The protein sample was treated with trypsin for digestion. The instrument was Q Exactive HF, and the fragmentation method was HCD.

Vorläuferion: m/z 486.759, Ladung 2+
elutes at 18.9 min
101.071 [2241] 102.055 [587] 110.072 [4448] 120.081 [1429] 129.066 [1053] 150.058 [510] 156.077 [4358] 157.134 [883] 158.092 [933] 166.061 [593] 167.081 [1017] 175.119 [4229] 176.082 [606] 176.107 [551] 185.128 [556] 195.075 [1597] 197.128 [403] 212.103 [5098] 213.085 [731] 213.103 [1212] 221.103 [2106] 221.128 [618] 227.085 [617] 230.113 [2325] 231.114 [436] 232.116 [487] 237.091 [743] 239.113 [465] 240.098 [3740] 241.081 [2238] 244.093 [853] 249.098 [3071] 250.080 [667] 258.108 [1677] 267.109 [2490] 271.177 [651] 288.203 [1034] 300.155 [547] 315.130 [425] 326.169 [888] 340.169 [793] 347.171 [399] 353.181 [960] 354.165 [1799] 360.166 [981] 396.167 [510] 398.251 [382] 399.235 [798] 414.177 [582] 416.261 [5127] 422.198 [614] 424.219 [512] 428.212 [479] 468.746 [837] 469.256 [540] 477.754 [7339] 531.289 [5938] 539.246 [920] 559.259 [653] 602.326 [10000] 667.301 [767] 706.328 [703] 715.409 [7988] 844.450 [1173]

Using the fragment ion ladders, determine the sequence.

The precursor, m/z 486.759 with charge state 2+, has neutral mass 971.503 Da.

With water plus a proton (19.018) as the starting point, the y ladder from the C-terminus reads:
y1 175.119: +156.101 = R
y2 288.203: +113.084 = L/I
y3 416.261: +128.058 = Q
y4 531.289: +115.028 = D
y5 602.326: +71.037 = A
y6 715.409: +113.083 = L/I
y7 844.450: +129.041 = E
Gap from the last y ion to MH+: 128.06 = Q

QELADQIR matches; calculated mass 971.504 Da. Telling L from I takes more than these masses.

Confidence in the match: 99%
Labelled peaks: {"y5": 602.326, "y6": 715.409, "precursor-H2O++": 477.754, "y4": 531.289, "y3": 416.261, "y1": 175.119, "b2-H2O": 240.098, "a2": 230.113, "a1": 101.071, "b2-NH3": 241.081, "b3-NH3": 354.165, "b2": 258.108, "y7": 844.450, "y2": 288.203, "b3-H2O": 353.181, "y1-NH3": 158.092, "b5-H2O": 539.246, "int. LA-CO": 157.134, "int. DQ": 244.093, "y3-NH3": 399.235, "b6-H2O": 667.301, "y2-NH3": 271.177, "Imm-E": 102.055, "int. LA": 185.128, "int. LAD": 300.155, "b4-H2O": 424.219, "int. LADQ": 428.212, "int. ADQ": 315.130, "y3-H2O": 398.251}